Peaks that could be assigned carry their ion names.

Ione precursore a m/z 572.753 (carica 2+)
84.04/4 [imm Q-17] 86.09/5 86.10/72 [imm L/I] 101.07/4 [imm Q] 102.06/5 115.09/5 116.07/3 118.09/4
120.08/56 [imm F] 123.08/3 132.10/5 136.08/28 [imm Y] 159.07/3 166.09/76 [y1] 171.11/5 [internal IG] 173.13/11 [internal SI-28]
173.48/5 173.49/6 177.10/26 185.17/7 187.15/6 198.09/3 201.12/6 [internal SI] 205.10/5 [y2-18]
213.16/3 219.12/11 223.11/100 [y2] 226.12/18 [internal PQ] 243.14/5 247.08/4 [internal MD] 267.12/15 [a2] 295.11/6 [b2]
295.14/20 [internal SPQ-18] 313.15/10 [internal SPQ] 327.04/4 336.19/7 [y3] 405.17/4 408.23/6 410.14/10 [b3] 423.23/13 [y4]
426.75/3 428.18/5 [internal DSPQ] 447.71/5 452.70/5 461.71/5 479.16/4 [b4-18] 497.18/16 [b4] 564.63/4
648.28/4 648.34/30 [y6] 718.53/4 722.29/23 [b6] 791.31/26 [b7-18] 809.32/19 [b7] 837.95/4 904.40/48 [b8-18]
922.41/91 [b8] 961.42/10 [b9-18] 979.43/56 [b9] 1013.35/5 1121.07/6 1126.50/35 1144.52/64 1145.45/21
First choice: YMDSPQSIGF
Probability: 99%
Alternative assignments: nothing close
Mods: none
Molecular formula: C51H73N11O17S
Theoretical neutral mass: 1143.4907 Da
Explained intensity: 74%
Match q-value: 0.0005
Protein match: Protein-L-isoaspartate(D-aspartate) O-methyltransferase (PCMT1, P22061)
Taxon: Homo sapiens
Measured neutral mass: 1143.491 Da
Order taken from the database: Y1-M2, P5-Q6

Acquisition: Organism(s): Homo sapiens. Recorded for this sample: run type: fraction series; strain: SK-N-MC expressing HLA-A*02:01; material: cells; health: Ewing sarcoma; treatment: untreated; extract: HLA class I peptides (bb7.2 immunoprecipitation); fraction: 3. Was there a digestion step? No, the peptides were measured without protease treatment. Tandem mass spectra were obtained on Orbitrap Fusion.